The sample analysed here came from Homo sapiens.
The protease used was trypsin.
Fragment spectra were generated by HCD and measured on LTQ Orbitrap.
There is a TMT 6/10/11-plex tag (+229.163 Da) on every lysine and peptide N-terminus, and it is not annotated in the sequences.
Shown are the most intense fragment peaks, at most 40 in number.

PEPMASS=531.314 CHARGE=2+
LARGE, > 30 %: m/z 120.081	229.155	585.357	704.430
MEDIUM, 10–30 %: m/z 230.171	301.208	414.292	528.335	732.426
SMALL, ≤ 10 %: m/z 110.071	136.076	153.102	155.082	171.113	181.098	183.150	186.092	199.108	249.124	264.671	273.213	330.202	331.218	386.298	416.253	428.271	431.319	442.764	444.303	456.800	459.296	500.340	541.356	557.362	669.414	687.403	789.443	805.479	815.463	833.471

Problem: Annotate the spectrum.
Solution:
229.155 → y2
585.357 → b4
120.081 → Imm-F
704.430 → a5
301.208 → b1
528.335 → b3
230.171 → intact tag
732.426 → b5
414.292 → b2
273.213 → a1
805.479 → a6
557.362 → a4
386.298 → a2
181.098 → TP-H2O internal
500.340 → a3
199.108 → TP internal
815.463 → b6-H2O
330.202 → y3
171.113 → TP-CO internal
833.471 → b6
249.124 → FT internal

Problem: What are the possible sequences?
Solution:
* ALNGFTPL, near certain